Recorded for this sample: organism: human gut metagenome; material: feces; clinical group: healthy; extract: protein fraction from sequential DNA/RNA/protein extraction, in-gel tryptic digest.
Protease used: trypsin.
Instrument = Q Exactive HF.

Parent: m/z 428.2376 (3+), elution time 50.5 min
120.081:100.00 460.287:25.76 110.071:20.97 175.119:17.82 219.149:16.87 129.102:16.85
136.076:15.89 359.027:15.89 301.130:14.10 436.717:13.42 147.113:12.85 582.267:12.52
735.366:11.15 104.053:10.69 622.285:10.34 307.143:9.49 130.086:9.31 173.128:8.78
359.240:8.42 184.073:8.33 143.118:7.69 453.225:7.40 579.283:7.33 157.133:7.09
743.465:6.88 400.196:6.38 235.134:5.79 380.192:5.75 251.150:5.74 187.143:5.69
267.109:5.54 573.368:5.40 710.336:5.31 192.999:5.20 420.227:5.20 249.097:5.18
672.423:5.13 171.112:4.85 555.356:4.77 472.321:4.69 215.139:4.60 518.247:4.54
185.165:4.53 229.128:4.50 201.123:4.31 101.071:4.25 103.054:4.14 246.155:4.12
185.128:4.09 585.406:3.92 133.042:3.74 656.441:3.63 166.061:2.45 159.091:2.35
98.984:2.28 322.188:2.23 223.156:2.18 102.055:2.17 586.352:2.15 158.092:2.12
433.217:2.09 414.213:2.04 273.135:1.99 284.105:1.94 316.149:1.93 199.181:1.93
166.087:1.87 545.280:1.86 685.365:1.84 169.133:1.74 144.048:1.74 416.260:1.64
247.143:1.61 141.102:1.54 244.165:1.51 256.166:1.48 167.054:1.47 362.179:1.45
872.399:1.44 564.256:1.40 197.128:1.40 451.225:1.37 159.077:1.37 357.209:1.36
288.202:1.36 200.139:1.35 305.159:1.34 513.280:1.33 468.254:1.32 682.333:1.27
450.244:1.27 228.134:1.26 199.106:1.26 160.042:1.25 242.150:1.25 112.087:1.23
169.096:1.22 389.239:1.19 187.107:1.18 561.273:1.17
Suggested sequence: EHLAQMLTIAR [firm, 99%]
Modified residues: none
Formula: C55H95N17O16S
Calculated monoisotopic mass: 1281.6863 Da
Matched intensity: 25%
Bond coverage: 9 of 10
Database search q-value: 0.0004
Measured neutral mass: 1281.691 Da
Stretches of unproven order: E1-H2
Ion assignments: y4 at 460.287, imm H at 110.071, y1 at 175.119, imm M at 104.053, y3 at 359.240, b5 at 579.283, b3 at 380.192, b2 at 267.109, y5 at 573.368, b6 at 710.336, b2-H2O at 249.097, y5-H2O at 555.356, y2-NH3 at 229.128, imm Q at 101.071, y2 at 246.155, int. HLA at 322.188, a1 at 102.055, y1-NH3 at 158.092, b4-H2O at 433.217, b3-H2O at 362.179, b4 at 451.225, a6 at 682.333, int. HLAQ at 450.244, imm R-NH3 at 112.087, b5-H2O at 561.273